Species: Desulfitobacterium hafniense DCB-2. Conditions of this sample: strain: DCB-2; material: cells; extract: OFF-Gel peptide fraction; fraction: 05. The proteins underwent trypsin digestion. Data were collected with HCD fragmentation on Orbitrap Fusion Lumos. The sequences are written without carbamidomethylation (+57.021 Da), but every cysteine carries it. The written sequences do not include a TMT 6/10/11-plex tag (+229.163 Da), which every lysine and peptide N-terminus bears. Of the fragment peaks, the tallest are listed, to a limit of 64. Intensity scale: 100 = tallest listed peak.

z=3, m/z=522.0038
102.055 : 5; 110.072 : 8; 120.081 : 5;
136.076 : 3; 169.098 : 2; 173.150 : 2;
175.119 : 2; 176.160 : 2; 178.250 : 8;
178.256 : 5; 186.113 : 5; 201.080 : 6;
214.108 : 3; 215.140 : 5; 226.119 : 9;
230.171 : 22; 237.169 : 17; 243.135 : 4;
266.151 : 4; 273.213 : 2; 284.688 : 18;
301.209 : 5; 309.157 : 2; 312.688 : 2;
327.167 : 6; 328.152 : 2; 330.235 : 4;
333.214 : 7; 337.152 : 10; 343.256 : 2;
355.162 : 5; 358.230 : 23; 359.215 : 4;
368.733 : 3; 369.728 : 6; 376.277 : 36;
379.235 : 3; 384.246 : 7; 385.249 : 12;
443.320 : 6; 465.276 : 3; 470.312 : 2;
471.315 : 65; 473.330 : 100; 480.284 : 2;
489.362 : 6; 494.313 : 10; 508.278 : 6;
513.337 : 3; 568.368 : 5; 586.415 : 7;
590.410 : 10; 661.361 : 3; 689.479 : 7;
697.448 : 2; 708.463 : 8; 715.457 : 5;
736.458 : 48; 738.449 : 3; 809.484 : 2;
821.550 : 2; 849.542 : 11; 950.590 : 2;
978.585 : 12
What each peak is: y1 +K at 376.277, y2 +P at 473.330, y2^2 at 237.169, y3 +L at 586.415, y4 +E at 715.457, b1 +Q at 358.230, b2 +L at 471.315, b3 +P at 568.368, b5 +PA at 736.458, b6 +L at 849.542, b7 +E at 978.585, y4-H2O at 697.448, a1 at 330.235, a2 at 443.320, a5 at 708.463, a6 at 821.550, a7 at 950.590, int(PA) at 169.098, int(LE-CO) at 215.140, int(LE) at 243.135, int(PPA) at 266.151, int(LPPA) at 379.235, int(PPALE) at 508.278, imm. E at 102.055, tag ion at 230.171
Putative peptide: QLPPALELPK (very high)
Mass error: +6.0 ppm
Explained intensity: 67%
Protein: NH(3)-dependent NAD(+) synthetase (nadE, B8FWX5)
Protein's organism: Desulfitobacterium hafniense
Order not fixed by the main ion series: P4-A5